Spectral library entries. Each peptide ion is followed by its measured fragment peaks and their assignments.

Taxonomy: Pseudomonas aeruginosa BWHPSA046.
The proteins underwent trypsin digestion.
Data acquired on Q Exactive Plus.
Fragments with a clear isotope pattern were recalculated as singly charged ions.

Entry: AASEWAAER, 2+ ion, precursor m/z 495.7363
[86.097,100];[632.312,81] (y5);[446.235,56] (y4);[848.389,44] (y7);[747.330,35];[143.081,35] (b2);
[115.087,33] (a2);[175.119,31] (y1);[761.357,29] (y6);[624.311,26];[561.264,25];[72.082,20];
[110.072,19];[159.077,18] (AS internal);[159.092,16] (immonium W);[136.075,14];[129.102,14];[70.066,13];
[217.081,12] (SE internal);[127.087,12];[375.199,12] (y3);[84.082,12];[189.087,11] (SE-CO internal);[187.072,10];
[84.045,9] (immonium E-H2O);[251.151,9];[317.194,9];[102.056,8] (immonium E);[88.040,8];[230.114,7] (b3);
[246.156,7];[143.117,6];[101.072,6];[308.148,6] (y5-NH3²⁺);[200.139,6];[171.077,6];
[199.182,6];[158.092,6] (y1-NH3);[212.104,6] (b3-H2O);[112.088,5] (immonium R-NH3);[97.834,5];[120.082,5];
[199.071,5] (SE-H2O internal);[87.056,5];[147.113,4];[215.140,4];[852.429,4];[171.113,4];
[304.162,4] (y2);[415.693,4] (y7-H2O²⁺);[245.077,4];[223.155,4];[488.260,4];[130.086,3];
[201.087,3] (AE internal);[309.110,3];[566.296,3];[141.065,3] (AS-H2O internal);[130.066,3];[919.432,3] (y8);
[606.300,3];[876.403,3];[451.713,3];[129.065,3]
Estimated confidence: 99%

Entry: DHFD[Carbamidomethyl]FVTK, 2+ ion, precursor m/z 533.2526
[253.093,100] (b2);[129.103,73] (y1-H2O);[136.076,66];[813.414,61] (y6);[86.097,59];[147.113,46] (y1);
[248.161,46] (y2);[572.211,44] (b4);[239.095,44];[950.470,38] (y7);[719.279,37] (b5);[120.081,37] (immonium F);
[84.081,36] (immonium K-NH3);[110.072,35] (immonium H);[225.098,29] (a2);[320.124,28] (FD[Carbamidomethyl] internal);[225.043,26];[1047.491,26];
[617.299,26];[175.119,25];[130.087,24] (y1-NH3);[74.061,24] (immonium T);[467.192,23] (FD[Carbamidomethyl]F internal);[560.276,21];
[186.087,21];[167.056,20];[818.343,20] (b6);[209.103,19];[400.162,19] (b3);[779.406,18];
[159.092,18];[130.065,18];[236.066,17];[666.346,17] (y5);[691.281,15] (a5);[299.062,15];
[970.576,14];[1029.471,14];[283.145,13];[230.150,12] (y2-H2O);[127.087,12];[672.403,12];
[472.288,12];[84.045,12];[716.370,11];[101.072,10];[143.118,10];[171.113,9];
[701.270,9] (b5-H2O);[349.155,9];[879.430,8];[660.366,8];[169.061,8];[246.157,7];
[221.085,7];[199.181,7];[235.083,7] (b2-H2O);[186.125,7];[288.134,7];[237.124,7];
[215.140,6];[240.171,6];[158.093,6];[296.136,6]
Estimated confidence: 90%

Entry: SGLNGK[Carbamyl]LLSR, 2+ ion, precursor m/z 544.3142
[86.097,100] (immonium L/I);[821.462,86];[262.150,66] (y2);[759.402,60];[128.107,58];[155.081,32];
[175.119,29] (y1);[225.123,28];[846.435,28];[1044.617,27];[830.481,26] (y7);[758.412,24];
[716.443,23] (y6);[845.445,22];[215.139,22];[488.319,20] (y4);[127.086,20];[813.457,19] (y7-NH3);
[143.118,17];[375.235,16] (y3);[787.471,16];[662.349,13];[1027.592,13];[933.463,12];
[591.310,12];[379.713,12];[312.154,11];[171.112,11];[129.102,11];[197.128,11];
[84.081,10];[674.386,10];[136.076,10];[110.072,9];[243.136,9];[699.411,9] (y6-NH3);
[169.098,8];[120.082,8];[673.436,8];[590.326,7];[145.062,7] (b2);[377.180,7];
[371.202,7];[141.103,7];[207.114,6];[228.135,6];[258.146,6] (b3);[661.361,6];
[169.134,5];[987.524,5];[535.798,5] (precursor-NH3²⁺);[450.786,5];[1034.542,5];[500.282,5];
[87.056,5] (immonium N);[490.262,4];[110.097,4];[284.161,4];[347.230,4];[268.167,4];
[102.056,4];[659.424,4] (y5);[932.488,4];[294.146,4]
Estimated confidence: 90%

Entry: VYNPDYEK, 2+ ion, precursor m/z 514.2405
[136.076,100] (immonium Y);[72.081,75] (immonium V);[235.144,74] (a2);[651.301,56] (y5);[86.097,37];[765.338,35] (y6);
[129.102,20] (y1-H2O);[84.081,20] (immonium K-NH3);[105.066,19];[263.139,19] (b2);[147.113,17] (y1);[928.397,13] (y7);
[84.045,12] (immonium E-H2O);[175.119,12];[505.192,12] (PDYE internal);[729.347,11];[133.043,11];[620.285,11];
[157.134,11];[110.072,10];[120.481,9];[102.056,7] (immonium E);[405.936,7];[747.334,6] (y6-H2O);
[309.790,6];[188.304,6];[163.408,6];[185.129,6];[205.268,6];[129.868,6];
[113.657,5];[181.060,5];[144.098,5]
Estimated confidence: 98%